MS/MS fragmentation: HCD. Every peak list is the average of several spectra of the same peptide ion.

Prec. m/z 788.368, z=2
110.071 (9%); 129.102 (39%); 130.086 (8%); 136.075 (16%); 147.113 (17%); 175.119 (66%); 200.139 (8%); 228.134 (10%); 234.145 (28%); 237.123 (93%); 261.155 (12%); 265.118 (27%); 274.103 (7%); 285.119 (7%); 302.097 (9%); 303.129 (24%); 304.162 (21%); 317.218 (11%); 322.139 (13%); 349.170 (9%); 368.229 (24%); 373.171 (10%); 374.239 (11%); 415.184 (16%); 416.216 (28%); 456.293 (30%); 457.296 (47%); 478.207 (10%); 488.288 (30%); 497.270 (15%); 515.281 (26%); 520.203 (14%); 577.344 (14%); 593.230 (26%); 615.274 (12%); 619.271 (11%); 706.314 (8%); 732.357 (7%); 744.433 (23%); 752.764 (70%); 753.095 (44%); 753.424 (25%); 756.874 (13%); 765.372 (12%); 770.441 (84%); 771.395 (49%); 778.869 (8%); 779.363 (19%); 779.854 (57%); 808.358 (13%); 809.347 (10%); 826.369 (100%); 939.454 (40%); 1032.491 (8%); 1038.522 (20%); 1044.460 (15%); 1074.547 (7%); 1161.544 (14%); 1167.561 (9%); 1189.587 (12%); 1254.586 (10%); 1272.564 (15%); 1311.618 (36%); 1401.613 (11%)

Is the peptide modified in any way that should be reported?
Yes, it carries deamidation on N12.

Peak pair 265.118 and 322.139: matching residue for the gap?
gap=57.021; residue=glycine (G); residue mass=57.021

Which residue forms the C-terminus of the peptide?
K, that is, lysine.

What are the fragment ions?
147.113 = y(1)+, 234.145 = y(2)+, 349.170 = y(3)+, 615.274 = y(5)+, 826.369 = y(7)+, 939.454 = y(8)+, 1038.522 = y(9)+, 1167.561 = y(10)+, 1254.586 = y(11)+, 1311.618 = y(12)+, 265.118 = b(2)+, 322.139 = b(3)+, 129.102 = y(1)-H2O+, 130.086 = y(1)-NH3+, 808.358 = y(7)-H2O+, 809.347 = y(7)-NH3+, 520.203 = b(5)-H2O+, 619.271 = b(6)-H2O+, 732.357 = b(7)-H2O+, 706.314 = b(13)-H2O++, 237.123 = a(2)+, 779.363 = parent-H2O++, 779.854 = parent-NH3++, 274.103 = int(GSE), 373.171 = int(GSEV), 478.207 = int(PNHE), 593.230 = int(PNHEN[+0.9840]), 110.071 = imm. H, 136.075 = imm. Y

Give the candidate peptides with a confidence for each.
{"TYGSEVLPNHEN[+0.9840]SK": "99%"}

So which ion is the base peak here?
The ion observed at m/z 826.369 is y(7)+. It represents the last 7 residues (PNHENSK), charge 1+.

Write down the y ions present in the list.
y1, y2, y3, y5, y7, y8, y9, y10, y11 and y12.

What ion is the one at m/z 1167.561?
You are looking at y(10)+ at m/z 1167.561, which corresponds to the last 10 residues (EVLPNHENSK), charge 1+.

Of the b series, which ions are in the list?
b2 and b3.